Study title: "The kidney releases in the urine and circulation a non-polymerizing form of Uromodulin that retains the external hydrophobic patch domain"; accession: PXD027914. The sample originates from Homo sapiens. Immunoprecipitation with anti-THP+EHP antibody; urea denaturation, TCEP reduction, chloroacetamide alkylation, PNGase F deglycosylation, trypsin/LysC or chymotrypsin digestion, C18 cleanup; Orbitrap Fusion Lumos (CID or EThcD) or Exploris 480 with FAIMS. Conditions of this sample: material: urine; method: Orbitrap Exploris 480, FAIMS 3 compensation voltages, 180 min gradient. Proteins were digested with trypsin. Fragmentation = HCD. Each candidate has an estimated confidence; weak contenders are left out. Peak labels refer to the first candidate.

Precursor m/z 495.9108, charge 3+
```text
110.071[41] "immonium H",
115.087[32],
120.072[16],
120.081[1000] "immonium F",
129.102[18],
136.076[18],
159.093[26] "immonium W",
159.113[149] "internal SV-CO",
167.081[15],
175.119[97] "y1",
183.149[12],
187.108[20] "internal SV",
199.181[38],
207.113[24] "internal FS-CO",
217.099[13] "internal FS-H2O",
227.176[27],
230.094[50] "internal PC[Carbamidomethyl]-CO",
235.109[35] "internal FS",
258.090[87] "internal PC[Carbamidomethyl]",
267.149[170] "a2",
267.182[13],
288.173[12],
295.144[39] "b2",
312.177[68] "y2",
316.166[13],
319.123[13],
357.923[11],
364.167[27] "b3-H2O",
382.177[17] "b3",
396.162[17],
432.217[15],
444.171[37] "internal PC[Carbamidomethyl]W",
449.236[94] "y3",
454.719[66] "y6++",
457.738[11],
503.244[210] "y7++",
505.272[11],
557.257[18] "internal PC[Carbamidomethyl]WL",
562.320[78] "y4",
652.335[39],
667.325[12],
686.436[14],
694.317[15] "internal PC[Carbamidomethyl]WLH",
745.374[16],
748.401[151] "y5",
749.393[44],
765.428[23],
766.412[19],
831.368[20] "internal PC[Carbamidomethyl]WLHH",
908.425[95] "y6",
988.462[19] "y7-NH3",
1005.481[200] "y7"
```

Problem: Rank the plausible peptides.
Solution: FFSVPC[Carbamidomethyl]WLHHR (0.99)

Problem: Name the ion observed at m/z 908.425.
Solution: m/z 908.425, ion y6, the last 6 residues (CWLHHR), charge 1+.

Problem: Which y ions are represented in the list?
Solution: y1, y2, y3, y4, y5, y6 and y7.

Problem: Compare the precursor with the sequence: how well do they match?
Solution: Calculated m/z 495.9118 implies an error of -2.0 ppm.